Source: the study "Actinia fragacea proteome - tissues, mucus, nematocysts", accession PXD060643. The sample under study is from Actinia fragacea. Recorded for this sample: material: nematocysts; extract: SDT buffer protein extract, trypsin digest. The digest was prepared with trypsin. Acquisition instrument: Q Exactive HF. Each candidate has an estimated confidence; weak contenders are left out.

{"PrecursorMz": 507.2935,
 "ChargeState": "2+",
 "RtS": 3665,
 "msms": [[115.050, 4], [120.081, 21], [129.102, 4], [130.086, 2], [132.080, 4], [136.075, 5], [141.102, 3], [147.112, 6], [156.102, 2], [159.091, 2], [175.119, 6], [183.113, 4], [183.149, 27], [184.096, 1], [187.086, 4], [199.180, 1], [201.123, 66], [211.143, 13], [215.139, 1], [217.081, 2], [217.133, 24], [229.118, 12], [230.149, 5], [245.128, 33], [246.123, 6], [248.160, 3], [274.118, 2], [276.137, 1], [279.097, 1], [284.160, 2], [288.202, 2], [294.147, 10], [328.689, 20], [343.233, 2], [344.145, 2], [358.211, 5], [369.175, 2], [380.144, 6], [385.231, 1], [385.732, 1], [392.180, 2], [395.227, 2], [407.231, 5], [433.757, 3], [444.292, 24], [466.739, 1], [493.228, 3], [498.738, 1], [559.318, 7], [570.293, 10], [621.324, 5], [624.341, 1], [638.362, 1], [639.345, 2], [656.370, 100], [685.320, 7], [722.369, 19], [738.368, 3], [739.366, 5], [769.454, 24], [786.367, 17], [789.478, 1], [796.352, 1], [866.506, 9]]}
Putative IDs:
  FPLPDGVLR (confidence 99%)
Modifications: none
Bonds covered: 7 of 8
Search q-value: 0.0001
From protein: Extended synaptotagmin-2-A-like isoform X1 (LOC116301742, A0A6P8IIN0)
Neutral mass: 1012.572 Da
Interpreted peaks:
- 656.37: y6
- 245.13: b2
- 183.15: PL-CO internal
- 769.45: y7
- 444.29: y4
- 217.13: a2
- 120.08: immonium F
- 328.69: y6++
- 211.14: PL internal
- 570.29: b5
- 866.51: y8
- 559.32: y5
- 175.12: y1
- 358.21: b3
- 433.76: y8++
- 369.18: PDGV internal
- 639.35: y6-NH3
- 288.20: y2
- 385.23: y7++
- 638.36: y6-H2O